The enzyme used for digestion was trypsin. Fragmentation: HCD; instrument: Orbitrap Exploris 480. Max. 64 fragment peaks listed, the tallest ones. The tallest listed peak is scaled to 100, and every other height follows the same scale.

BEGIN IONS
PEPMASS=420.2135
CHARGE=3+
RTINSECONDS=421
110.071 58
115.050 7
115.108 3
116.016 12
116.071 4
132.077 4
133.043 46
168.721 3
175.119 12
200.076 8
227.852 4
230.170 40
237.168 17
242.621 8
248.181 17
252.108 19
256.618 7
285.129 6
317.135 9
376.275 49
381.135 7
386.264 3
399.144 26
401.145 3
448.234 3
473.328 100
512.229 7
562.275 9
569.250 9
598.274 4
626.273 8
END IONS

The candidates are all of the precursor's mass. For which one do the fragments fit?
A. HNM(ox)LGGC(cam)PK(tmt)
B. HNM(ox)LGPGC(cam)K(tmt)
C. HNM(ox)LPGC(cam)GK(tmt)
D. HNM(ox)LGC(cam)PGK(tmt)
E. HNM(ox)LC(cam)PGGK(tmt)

Chosen: A (HNM(ox)LGGC(cam)PK(tmt)). Matched b and y ion counts: 11 for A, 8 for B, 6 for C, 8 for D and 6 for E.

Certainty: almost certain
Fragment matches:
- imm(H), 110.071
- GG internal, 115.050
- imm(C(cam)), 133.043
- b3++, 200.076
- intact tag, 230.170
- y2++, 237.168
- b2+, 252.108
- b4++, 256.618
- b5++, 285.129
- y1+, 376.275
- b3-H2O+, 381.135
- b3+, 399.144
- b4-CH4SO+, 448.234
- y2+, 473.328
- b4+, 512.229
- b6-CH4SO+, 562.275
- b5+, 569.250
- a6+, 598.274
- b6+, 626.273